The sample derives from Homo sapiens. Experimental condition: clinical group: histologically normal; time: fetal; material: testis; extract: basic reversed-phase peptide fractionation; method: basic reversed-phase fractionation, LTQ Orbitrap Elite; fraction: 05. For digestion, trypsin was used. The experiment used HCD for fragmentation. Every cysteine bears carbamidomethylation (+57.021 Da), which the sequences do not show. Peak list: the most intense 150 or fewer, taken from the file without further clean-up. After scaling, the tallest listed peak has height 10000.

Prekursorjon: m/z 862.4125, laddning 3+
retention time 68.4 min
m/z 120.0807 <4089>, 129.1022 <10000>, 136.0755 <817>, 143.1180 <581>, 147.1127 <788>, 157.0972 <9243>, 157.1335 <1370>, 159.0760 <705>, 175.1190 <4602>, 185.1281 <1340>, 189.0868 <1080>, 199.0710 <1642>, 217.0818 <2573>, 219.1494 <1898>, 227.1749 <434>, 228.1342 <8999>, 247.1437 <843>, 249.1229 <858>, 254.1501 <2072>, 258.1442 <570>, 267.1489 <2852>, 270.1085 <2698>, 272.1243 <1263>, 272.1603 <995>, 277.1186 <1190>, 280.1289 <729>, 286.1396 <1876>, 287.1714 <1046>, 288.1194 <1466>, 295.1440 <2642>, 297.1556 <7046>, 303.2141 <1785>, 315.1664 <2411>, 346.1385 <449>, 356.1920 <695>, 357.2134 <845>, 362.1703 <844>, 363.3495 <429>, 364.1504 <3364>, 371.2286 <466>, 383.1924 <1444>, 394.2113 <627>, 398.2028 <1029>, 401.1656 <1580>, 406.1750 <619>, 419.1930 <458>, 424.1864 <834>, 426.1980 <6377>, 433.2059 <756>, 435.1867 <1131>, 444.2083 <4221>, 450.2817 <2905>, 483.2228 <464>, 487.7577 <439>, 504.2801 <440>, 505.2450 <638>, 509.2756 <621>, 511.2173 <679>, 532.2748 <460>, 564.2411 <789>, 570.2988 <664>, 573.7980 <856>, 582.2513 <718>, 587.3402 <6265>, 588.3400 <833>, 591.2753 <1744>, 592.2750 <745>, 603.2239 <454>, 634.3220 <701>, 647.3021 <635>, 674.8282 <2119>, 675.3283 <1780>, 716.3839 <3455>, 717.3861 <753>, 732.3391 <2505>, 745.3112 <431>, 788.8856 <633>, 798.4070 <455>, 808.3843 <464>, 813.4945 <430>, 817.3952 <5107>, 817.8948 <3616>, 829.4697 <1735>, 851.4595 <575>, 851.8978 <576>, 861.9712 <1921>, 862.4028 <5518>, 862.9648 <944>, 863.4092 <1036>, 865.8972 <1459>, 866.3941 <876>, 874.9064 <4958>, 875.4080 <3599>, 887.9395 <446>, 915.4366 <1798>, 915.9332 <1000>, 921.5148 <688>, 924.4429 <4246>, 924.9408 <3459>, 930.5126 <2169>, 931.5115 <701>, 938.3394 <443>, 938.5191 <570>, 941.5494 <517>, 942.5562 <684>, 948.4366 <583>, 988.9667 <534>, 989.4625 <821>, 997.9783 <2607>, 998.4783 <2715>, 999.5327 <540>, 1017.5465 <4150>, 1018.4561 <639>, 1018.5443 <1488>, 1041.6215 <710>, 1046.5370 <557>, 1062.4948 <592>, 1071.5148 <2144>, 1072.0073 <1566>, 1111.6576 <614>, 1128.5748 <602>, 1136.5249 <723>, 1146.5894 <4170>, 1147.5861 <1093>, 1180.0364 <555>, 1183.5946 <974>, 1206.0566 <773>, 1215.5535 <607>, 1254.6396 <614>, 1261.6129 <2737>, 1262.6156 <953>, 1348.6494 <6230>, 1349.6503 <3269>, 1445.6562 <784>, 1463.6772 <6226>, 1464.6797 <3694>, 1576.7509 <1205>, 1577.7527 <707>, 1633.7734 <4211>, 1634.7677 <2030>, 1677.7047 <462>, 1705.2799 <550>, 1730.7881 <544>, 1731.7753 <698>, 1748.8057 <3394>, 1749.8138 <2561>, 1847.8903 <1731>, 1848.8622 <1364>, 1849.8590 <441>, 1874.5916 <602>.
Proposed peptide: (+43.01)-LASEFFVDGLDSDESTLEHFKR [0.99]
Chemical formula: C114H169N29O40
Explained intensity: 82%
From protein: Coiled-coil domain-containing protein 32 (CCDC32, Q9BV29)
Location: 120-141
Explained peaks:
mz,ion
175.12,y1
303.21,y2
450.28,y3
587.34,y4
716.38,y5
829.47,y6
930.51,y7
1017.55,y8
509.28,y8++
1146.59,y9
573.80,y9++
1261.61,y10
1348.65,y11
674.83,y11++
1463.68,y12
732.34,y12++
1576.75,y13
788.89,y13++
1633.77,y14
817.40,y14++
1748.81,y15
874.91,y15++
1847.89,y16
924.44,y16++
997.98,y17++
1071.51,y18++
157.10,b1
228.13,b2
315.17,b3
444.21,b4
591.28,b5
1206.06,b21++
999.53,y8-H2O
1128.57,y9-H2O
1445.66,y12-H2O
808.38,y14-H2O++
1730.79,y15-H2O
1731.78,y15-NH3
865.90,y15-H2O++
915.44,y16-H2O++
988.97,y17-H2O++
989.46,y17-NH3++
297.16,b3-H2O
426.20,b4-H2O
129.10,a1
287.17,a3
159.08,int. AS
189.09,int. ST
199.07,int. SE-H2O
217.08,int. SE
219.15,int. FV-CO
247.14,int. FV
249.12,int. EF-CO
267.15,int. FF-CO
270.11,int. ASE-H2O
272.12,int. VDG
277.12,int. EF
286.14,int. DGL
288.12,int. ASE
295.14,int. FF
346.14,int. SEF-H2O
362.17,int. FVD
364.15,int. SEF
394.21,int. FFV
401.17,int. DGLD
406.18,int. EFF-H2O
419.19,int. FVDG
424.19,int. EFF
435.19,int. ASEF
511.22,int. SEFF
120.08,imm F
588.34,y4 M+1
592.28,b5 M+1
675.33,y11++ M+1
717.39,y5 M+1
817.89,y14++ M+1
866.39,y15-H2O++ M+1
875.41,y15++ M+1
915.93,y16-H2O++ M+1
924.94,y16++ M+1
931.51,y7 M+1
998.48,y17++ M+1
1018.54,y8 M+1
1072.01,y18++ M+1
1147.59,y9 M+1
1262.62,y10 M+1
1349.65,y11 M+1
1464.68,y12 M+1
1577.75,y13 M+1
1634.77,y14 M+1
1749.81,y15 M+1